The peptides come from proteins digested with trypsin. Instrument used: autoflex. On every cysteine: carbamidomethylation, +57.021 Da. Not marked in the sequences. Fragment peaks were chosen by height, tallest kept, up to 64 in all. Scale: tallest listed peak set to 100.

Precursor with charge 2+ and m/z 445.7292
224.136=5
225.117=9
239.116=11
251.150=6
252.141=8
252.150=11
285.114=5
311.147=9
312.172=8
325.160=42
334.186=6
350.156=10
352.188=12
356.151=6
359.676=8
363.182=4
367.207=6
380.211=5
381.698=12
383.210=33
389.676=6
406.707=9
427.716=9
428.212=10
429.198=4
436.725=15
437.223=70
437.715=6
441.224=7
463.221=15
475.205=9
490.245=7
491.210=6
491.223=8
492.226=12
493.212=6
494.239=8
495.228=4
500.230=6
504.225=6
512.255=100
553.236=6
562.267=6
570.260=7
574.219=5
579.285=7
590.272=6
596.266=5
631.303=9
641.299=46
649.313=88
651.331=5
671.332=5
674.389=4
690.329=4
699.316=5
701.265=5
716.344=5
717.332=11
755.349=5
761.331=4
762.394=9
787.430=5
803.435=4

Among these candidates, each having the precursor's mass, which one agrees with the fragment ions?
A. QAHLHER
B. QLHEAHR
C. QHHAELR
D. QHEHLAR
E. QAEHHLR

B: QLHEAHR. How many b and y ions match? 4 for A, 9 for B, 3 for C, 3 for D and 3 for E.

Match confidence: confident
Peak labels: b2-H2O (224.136), LH internal (251.150), y2 (312.172), y5^2 (325.160), b6-NH3^2 (350.156), y6^2 (381.698), y3 (383.210), p-H2O^2 (436.725), p-NH3^2 (437.223), HEAH internal (475.205), b4-H2O (490.245), b4-NH3 (491.223), y4-H2O (494.239), y4-NH3 (495.228), y4 (512.255), b5 (579.285), y5-H2O (631.303), y5 (649.313), b6-NH3 (699.316), b6 (716.344), y6 (762.394)